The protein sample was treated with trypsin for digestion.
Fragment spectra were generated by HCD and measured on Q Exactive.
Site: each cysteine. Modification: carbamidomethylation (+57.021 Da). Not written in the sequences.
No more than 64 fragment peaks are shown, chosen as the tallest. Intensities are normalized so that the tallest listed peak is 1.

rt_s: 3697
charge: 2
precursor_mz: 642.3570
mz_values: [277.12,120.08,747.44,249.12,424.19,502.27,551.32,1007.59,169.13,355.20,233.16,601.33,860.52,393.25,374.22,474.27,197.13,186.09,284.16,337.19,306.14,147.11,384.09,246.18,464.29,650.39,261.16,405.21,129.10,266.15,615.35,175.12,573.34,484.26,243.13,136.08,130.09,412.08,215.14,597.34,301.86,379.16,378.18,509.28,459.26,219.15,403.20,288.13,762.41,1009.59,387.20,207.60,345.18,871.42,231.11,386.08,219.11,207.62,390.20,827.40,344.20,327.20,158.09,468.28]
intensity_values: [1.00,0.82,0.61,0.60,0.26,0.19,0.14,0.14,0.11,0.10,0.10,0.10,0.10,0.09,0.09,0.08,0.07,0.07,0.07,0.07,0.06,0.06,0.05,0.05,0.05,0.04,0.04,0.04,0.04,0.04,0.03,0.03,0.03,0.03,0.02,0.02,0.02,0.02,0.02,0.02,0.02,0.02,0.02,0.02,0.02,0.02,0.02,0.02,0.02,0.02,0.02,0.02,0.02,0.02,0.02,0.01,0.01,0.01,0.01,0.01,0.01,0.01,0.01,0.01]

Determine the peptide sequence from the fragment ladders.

The precursor is at m/z 642.3570, its charge is 2+, and its neutral mass is 1282.699 Da.

y-ion series, C-terminus onward, starting at 19.018 (water plus a proton):
y1 147.11: +128.09 = K
y2 246.18: +99.07 = V
y3 393.25: +147.07 = F
y4 464.29: +71.04 = A
y5 551.32: +87.03 = S
y6 650.39: +99.07 = V
y7 747.44: +97.05 = P
y8 860.52: +113.08 = L/I
y9 1007.59: +147.07 = F
From the final y ion to the full peptide (MH+): 276.12 = a gap (could be E + F, in either order)

b series, read from the N-terminus, beginning at a proton (1.007):
b2 277.12: +276.11 = a gap (could be E + F, in either order)
b3 424.19: +147.07 = F

Partial sequence: {276.11}FLPVSAFVK. Any L could be I.

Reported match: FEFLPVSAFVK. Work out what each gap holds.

- FE: calculated 276.111, observed 276.11
The whole peptide comes to 1282.696 Da, against 1282.699 measured.

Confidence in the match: firm, 99%
Fragment ions:
277.12  b2
120.08  imm(F)
747.44  y7
249.12  a2
424.19  b3
502.27  PVSAF internal
551.32  y5
1007.59  y9
169.13  PV-CO internal
355.20  PVSA internal
233.16  FL-CO internal
601.33  PVSAFV internal
860.52  y8
393.25  y3
374.22  y7++
197.13  PV internal
284.16  PVS internal
306.14  SAF internal
147.11  y1
246.18  y2
464.29  y4
650.39  y6
261.16  FL internal
405.21  VSAF internal
129.10  y1-H2O
266.15  PVS-H2O internal
130.09  y1-NH3
288.13  SAF-H2O internal
219.11  AF internal
390.20  EFL internal